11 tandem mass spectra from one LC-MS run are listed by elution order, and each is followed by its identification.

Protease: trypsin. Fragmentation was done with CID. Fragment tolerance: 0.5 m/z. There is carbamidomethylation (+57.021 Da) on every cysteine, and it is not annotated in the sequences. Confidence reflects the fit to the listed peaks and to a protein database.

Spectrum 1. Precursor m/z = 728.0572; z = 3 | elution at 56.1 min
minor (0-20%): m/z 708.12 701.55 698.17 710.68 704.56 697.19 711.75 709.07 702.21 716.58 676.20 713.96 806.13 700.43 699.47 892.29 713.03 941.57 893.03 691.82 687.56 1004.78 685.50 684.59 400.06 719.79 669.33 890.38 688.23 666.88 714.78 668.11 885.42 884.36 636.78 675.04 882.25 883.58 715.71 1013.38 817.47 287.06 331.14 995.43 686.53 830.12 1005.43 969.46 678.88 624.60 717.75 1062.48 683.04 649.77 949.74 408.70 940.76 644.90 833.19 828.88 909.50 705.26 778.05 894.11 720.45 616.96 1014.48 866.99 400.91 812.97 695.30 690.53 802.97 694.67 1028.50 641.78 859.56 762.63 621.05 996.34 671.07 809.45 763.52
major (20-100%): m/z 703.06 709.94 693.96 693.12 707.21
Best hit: RQDQLQLLIEEQDLERR
Estimated confidence: 90%
Competing matches: nothing close
Explained intensity: 8%
Ions assigned: b3 = 400.06, y16^3 = 676.20, y5 = 688.23, y11^2 = 707.21, y14^2 = 892.29

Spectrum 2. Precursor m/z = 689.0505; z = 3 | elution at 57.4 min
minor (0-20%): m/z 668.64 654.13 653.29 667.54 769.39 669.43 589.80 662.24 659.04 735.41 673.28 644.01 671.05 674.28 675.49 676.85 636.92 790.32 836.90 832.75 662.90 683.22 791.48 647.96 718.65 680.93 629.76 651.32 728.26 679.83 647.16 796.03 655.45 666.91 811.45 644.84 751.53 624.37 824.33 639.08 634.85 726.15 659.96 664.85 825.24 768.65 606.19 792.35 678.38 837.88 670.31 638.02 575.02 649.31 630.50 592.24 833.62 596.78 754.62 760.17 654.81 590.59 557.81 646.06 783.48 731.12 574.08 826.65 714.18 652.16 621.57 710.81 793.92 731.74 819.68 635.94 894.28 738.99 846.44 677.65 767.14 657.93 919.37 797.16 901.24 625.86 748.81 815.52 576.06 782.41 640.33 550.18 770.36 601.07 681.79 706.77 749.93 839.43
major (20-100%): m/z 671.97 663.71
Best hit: LRASFSKPLFQTVAAICR
Estimated confidence: 90%
Competing matches: nothing close
Explained intensity: 1%
Ions assigned: b6 = 662.24

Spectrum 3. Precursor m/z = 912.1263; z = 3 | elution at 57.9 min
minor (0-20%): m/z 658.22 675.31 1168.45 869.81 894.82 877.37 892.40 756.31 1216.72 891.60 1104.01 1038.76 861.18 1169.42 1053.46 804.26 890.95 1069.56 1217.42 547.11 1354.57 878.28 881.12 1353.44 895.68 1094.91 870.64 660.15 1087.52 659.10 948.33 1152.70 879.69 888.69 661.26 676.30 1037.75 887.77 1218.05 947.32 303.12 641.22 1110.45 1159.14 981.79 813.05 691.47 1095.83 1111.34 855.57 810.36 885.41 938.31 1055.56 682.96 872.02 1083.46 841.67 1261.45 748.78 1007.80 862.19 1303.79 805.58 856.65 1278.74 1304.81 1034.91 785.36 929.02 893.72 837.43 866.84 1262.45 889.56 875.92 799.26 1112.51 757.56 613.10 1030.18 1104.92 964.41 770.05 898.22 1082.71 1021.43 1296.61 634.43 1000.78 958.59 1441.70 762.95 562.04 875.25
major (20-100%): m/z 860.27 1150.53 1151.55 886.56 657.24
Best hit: KQAQVKENENVINEYSSILEDQR
Estimated confidence: 99%
Competing matches: nothing close
Explained intensity: 37%
Ions assigned: y2 = 303.12, y4 = 547.11, y5 = 660.15, y7 = 860.27, y7+i = 861.18, y22^3 = 869.81, b15^2 = 894.82, y8 = 947.32, b9 = 1055.56, y9 = 1110.45, b20-NH3^2 or b20-H2O^2 = 1150.53, b20^2 = 1159.14, b21^2 = 1216.72, y11 = 1353.44, y11+i = 1354.57

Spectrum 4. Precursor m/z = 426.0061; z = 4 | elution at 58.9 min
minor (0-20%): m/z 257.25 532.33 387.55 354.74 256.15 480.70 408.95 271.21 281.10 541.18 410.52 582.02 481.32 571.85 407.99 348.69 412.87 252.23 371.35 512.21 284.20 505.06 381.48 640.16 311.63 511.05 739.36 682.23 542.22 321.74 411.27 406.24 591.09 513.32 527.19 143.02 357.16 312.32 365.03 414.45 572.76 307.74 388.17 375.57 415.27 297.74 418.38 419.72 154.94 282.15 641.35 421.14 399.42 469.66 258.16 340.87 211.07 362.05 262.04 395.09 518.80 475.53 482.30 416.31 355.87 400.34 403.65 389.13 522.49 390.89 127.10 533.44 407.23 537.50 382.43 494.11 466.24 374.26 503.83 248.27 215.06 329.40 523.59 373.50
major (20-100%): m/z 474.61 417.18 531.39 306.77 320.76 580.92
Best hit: GLRTIVTTLQDSIRK
Estimated confidence: 99%
Competing matches: nothing close
Explained intensity: 26%
Ions assigned: b6^2 = 320.76, y9^3 = 354.74, y10^3 = 387.55, y8^2 = 480.70, y9^2 = 531.39, y10^2 = 580.92

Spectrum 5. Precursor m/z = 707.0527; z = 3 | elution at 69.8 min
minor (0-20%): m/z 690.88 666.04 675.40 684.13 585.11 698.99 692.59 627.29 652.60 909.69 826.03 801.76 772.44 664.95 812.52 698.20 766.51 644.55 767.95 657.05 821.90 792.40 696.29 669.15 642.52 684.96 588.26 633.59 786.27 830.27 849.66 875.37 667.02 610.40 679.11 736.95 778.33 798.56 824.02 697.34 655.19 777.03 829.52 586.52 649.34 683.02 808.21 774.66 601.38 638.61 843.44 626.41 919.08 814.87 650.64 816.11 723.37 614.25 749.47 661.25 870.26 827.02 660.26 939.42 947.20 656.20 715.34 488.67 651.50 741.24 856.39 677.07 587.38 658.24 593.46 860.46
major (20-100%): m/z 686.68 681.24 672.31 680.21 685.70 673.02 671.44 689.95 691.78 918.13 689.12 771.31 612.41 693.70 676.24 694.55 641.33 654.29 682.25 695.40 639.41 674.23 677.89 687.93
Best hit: SRLLDSVEQDFQLEIAKK
Estimated confidence: 90%
Competing matches: nothing close
Explained intensity: 5%
Ions assigned: b6 = 672.31, y7 = 829.52

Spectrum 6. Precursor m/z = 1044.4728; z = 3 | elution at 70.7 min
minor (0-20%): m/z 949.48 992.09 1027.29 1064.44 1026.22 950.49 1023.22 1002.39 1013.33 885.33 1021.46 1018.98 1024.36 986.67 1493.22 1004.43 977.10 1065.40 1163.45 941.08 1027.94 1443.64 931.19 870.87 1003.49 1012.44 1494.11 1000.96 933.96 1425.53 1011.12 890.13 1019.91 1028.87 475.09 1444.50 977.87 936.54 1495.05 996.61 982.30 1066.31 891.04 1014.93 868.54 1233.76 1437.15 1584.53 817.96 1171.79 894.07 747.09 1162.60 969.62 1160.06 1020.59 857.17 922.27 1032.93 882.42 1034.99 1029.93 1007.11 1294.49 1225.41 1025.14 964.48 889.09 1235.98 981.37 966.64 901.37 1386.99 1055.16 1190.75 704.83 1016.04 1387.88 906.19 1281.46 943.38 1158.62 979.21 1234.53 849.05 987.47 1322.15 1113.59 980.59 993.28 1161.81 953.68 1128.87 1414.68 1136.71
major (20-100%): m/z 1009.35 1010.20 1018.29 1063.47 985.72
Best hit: IGLSNFDCGTCQACQGEAVNPYCAVLVK
Estimated confidence: 90%
Competing matches: nothing close
Explained intensity: 15%
Ions assigned: b16^2 = 885.33, y8 = 949.48, b9 = 964.48, b18^2 = 985.72, b19-H2O^2 = 1026.22, y9 = 1063.47, y10 = 1162.60, b11 = 1225.41, y11 = 1233.76, b27^2 = 1493.22, b14 = 1584.53

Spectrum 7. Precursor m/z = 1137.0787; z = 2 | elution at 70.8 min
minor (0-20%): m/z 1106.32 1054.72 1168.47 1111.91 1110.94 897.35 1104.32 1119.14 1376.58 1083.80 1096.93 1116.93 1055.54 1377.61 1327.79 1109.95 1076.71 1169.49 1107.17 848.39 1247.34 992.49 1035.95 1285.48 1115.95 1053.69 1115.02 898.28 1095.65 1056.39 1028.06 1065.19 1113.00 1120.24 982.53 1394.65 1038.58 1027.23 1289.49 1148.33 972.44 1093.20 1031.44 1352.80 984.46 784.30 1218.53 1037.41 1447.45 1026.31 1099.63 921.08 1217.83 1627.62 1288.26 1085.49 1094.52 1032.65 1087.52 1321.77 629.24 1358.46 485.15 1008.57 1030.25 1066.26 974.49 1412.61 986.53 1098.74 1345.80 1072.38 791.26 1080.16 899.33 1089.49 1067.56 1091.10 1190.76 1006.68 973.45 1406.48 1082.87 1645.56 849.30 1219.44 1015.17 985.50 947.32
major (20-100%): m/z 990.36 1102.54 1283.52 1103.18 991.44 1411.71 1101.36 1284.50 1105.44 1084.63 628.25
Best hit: LMLSDSHISAIDPGTFNDLVK
Estimated confidence: 90%
Competing matches: nothing close
Explained intensity: 33%
Ions assigned: b7 = 784.30, b8 = 897.35, b8+i = 898.28, y9-H2O = 972.44, b9 = 984.46, b9+i = 985.50, y9 = 990.36, y9+i = 991.44, b10-H2O = 1037.41, y10-H2O = 1087.52, y10 = 1105.44, y10+i = 1106.32, b11 = 1168.47, b11+i = 1169.49, y11 = 1218.53, y11+i = 1219.44, b12 = 1283.52, b12+i = 1284.50, y12 = 1289.49, y13 = 1376.58, y13+i = 1377.61

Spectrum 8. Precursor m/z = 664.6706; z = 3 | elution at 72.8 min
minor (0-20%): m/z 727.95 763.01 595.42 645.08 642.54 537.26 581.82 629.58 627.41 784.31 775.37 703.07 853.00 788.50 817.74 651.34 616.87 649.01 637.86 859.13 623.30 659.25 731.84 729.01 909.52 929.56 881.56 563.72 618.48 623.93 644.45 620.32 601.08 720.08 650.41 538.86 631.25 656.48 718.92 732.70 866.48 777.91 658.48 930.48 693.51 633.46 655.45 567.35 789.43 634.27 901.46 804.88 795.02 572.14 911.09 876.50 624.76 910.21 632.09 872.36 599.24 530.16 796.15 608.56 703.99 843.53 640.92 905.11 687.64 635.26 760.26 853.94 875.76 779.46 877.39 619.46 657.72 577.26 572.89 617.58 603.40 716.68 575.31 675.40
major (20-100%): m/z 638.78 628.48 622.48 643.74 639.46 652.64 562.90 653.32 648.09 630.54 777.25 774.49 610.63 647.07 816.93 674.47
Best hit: [Acetyl]-TSTLDLDKGCTVEELLR
Estimated confidence: 90%
Competing matches: nothing close
Explained intensity: 5%
Ions assigned: y9^2 = 538.86, b13^2 = 731.84, y13^2 = 774.49, b15^2 = 853.00, y15^2 = 881.56, b16^2 = 909.52

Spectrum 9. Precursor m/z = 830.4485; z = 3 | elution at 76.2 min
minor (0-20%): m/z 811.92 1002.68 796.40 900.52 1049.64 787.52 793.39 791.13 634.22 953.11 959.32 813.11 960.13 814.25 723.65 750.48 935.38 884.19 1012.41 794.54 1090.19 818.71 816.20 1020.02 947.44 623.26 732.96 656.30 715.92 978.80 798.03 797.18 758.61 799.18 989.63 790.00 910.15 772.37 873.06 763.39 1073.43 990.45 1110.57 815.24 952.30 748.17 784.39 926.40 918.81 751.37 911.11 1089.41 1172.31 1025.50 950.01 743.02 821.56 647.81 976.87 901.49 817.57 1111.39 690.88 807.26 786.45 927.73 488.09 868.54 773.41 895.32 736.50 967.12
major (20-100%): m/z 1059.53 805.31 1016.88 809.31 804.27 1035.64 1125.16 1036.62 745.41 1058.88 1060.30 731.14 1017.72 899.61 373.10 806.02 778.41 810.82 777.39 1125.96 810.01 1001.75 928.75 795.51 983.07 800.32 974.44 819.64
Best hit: SIRLPETIDLGALYLSMKDPEK
Estimated confidence: 90%
Competing matches: nothing close
Explained intensity: 10%
Ions assigned: y3 = 373.10, y4 = 488.09, y11^2 = 647.81, y8 = 947.44, b18^2 or y18-H2O^2 = 1001.75, b9 = 1025.50, b19^2 = 1059.53, y9 = 1110.57, b21^2 = 1172.31

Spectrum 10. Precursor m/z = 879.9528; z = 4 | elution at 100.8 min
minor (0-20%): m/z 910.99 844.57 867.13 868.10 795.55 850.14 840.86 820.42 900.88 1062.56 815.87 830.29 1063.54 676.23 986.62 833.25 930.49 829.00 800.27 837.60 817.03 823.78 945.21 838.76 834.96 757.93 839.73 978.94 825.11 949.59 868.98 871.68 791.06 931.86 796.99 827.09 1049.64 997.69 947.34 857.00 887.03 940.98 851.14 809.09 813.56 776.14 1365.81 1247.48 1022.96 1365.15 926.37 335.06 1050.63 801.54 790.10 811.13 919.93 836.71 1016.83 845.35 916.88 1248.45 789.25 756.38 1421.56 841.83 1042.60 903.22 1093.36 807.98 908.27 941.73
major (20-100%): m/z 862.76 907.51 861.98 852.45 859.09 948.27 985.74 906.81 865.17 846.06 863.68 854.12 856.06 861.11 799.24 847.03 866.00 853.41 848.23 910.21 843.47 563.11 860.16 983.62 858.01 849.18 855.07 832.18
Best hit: AEHSFAGVPCGIMDQLIALLGQKGYALLIDCR
Estimated confidence: 90%
Competing matches: nothing close
Explained intensity: 14%
Ions assigned: y2 = 335.06, y4 = 563.11, y5 = 676.23, y6 = 789.25, b8 = 799.24, b8+i = 800.27, y15^2 = 846.06, y24^3 = 906.81, b18^2 = 949.59, b28^3 = 985.74, y18^2 = 1022.96, b24^2 = 1247.48

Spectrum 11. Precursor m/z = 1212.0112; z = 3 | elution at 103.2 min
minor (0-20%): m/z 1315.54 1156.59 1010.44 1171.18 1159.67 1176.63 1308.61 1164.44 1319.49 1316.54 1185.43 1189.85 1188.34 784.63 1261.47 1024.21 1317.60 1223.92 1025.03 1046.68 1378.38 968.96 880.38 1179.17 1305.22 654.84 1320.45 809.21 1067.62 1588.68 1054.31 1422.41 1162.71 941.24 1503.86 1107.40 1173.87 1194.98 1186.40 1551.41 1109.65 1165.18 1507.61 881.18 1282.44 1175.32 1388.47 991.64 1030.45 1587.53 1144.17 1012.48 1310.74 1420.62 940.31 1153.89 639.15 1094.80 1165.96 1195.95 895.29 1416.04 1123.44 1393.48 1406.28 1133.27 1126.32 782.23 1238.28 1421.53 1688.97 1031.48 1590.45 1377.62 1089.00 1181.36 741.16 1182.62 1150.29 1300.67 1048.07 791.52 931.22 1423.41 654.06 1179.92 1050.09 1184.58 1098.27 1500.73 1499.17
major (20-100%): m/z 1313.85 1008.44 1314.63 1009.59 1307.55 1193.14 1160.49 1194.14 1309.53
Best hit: LLPMAIQIQPPNPSSPAPTLFLPSDPPLAWLLAK
Estimated confidence: 90%
Competing matches: nothing close
Explained intensity: 33%
Ions assigned: b6 = 639.15, y14^2 = 784.63, b8 = 880.38, y9 or b9 = 1008.44, y19^2 = 1024.21, y20^2 = 1067.62, y10 = 1123.44, y22^2 = 1159.67, b22^2 = 1164.44, b11-H2O = 1184.58, b11-NH3 = 1185.43, b11-NH3+i = 1186.40, y12 = 1307.55, y12+i = 1308.61, y25^2 or b25^2 = 1313.85, y26^2 = 1377.62, y13 = 1420.62, y13+i = 1421.53, b14 = 1500.73, y30^2 = 1590.45